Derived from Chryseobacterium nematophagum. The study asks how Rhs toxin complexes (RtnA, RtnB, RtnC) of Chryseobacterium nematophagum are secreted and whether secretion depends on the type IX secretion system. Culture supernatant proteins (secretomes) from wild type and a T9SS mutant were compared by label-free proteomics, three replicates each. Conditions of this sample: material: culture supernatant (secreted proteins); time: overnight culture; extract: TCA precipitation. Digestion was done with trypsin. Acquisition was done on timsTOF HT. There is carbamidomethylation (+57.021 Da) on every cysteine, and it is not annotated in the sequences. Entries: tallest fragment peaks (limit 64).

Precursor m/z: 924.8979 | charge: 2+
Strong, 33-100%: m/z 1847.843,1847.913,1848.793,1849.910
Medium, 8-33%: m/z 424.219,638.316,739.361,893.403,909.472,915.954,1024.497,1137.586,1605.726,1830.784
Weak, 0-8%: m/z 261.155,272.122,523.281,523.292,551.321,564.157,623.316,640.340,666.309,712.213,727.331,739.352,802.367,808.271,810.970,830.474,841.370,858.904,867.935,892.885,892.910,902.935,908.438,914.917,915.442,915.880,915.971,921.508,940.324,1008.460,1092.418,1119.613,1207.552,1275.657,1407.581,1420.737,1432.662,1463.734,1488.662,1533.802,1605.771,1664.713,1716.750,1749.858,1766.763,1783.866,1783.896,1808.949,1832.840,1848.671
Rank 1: MNDGM(ox)M(ox)LDGLTDVYNK
Certainty: leaning
Other candidates: M(ox)NDGMM(ox)LDGLTDVYNK - doubtful; M(ox)NDGM(ox)MLDGLTDVYNK - doubtful
Interpreted peaks under the best match:
1848.793  prec
1024.497  y9
909.472  y8
739.361  y6
424.219  y3
638.316  y5
1137.586  y10
802.367  y14^2
523.292  y4
712.213  b6
915.880  prec-H2O^2
1488.662  y13
1407.581  b13-H2O
261.155  y2
1092.418  b10-H2O
940.324  b8
808.271  b7-NH3